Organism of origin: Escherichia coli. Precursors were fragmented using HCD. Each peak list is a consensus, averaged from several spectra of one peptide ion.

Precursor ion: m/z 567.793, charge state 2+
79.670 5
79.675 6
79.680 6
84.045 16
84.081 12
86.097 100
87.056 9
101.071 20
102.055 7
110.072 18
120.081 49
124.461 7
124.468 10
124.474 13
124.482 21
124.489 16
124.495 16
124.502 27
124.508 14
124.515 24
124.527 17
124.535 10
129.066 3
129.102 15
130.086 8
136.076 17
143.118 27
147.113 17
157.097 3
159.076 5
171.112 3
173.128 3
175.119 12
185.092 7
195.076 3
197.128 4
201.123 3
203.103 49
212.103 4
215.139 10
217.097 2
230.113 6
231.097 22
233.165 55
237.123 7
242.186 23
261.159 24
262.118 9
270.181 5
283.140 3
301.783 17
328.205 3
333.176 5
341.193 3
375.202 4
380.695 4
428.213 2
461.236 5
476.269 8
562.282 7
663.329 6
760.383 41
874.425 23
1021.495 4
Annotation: 147.113: y1; 333.176: y3; 461.236: y4; 562.282: y5; 663.329: y6; 760.383: y7; 380.695: y7++; 874.425: y8; 1021.495: y9; 261.159: b2; 375.202: b3; 129.102: y1-H2O; 130.086: y1-NH3; 233.165: a2; 428.213: int(PTTQ); 84.045: E-H2O immonium; 84.081: K-NH3 immonium; 86.097: L/I immonium; 87.056: N immonium; 101.071: Q immonium; 102.055: E immonium; 120.081: F immonium
First choice: IFNPTTQGEK (almost certain, 99%)
Formula: C50H79N13O17
Explained intensity: 48%